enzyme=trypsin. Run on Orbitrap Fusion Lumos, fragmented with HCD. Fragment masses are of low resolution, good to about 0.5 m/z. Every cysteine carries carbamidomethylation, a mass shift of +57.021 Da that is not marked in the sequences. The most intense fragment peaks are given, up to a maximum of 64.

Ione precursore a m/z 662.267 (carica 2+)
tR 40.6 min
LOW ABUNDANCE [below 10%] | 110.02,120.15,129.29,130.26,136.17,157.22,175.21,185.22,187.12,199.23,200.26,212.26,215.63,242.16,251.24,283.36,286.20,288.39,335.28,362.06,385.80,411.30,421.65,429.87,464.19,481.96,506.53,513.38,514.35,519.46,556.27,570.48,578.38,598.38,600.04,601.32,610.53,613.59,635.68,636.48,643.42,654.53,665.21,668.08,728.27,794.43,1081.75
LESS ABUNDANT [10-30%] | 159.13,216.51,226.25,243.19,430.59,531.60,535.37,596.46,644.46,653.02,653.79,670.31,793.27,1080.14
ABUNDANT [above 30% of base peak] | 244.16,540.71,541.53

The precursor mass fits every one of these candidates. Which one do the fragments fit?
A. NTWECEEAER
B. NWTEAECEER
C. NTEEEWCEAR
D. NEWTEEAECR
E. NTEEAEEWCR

Choice D, NEWTEEAECR. Count of matched b and y ions: 4 for A, 4 for B, 3 for C, 10 for D and 3 for E.

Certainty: firm, 99%
Fragment ions:
* 175.21 = y1
* 335.28 = y2
* 464.19 = y3
* 535.37 = y4
* 793.27 = y6
* 540.71 = y8++
* 244.16 = b2
* 157.22 = y1-H2O
* 596.46 = y9-H2O++
* 226.25 = b2-H2O
* 513.38 = b4-H2O
* 643.42 = b5-NH3
* 159.13 = Imm-W
* 794.43 = y6 isotope